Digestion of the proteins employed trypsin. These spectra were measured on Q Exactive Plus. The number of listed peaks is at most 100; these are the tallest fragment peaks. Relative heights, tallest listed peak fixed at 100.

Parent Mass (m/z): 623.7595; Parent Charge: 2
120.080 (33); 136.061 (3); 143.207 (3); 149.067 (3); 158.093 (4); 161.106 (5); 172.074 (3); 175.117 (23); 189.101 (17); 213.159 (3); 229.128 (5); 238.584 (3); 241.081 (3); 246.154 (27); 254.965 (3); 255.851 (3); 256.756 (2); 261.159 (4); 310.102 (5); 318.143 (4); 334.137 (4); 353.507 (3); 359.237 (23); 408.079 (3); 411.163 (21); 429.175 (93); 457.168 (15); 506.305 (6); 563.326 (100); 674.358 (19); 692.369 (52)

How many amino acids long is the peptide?
Peptide length = 10 residues.

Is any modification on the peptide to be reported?
Yes, this peptide carries cyclisation to pyroglutamate on the N-terminus and phosphorylation on S3.

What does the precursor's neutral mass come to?
Neutral mass: 1245.504 Da; formula: (m/z − 1.00728) × 2.

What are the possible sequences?
* [-17.0265]-QES[+79.9663]FEGFIAR (confident, 99%)

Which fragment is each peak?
{"175.117": "y1", "246.154": "y2", "359.237": "y3", "506.305": "y4", "563.326": "y5", "692.369": "y6", "241.081": "b2", "408.079": "b3", "158.093": "y1-NH3", "229.128": "y2-NH3", "674.358": "y6-H2O", "310.102": "b3-H3PO4", "457.168": "b4-H3PO4", "261.159": "FI internal", "334.137": "FEG internal", "120.080": "imm F"}

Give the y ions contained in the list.
y1, y2, y3, y4, y5 and y6.

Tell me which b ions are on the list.
b2 and b3.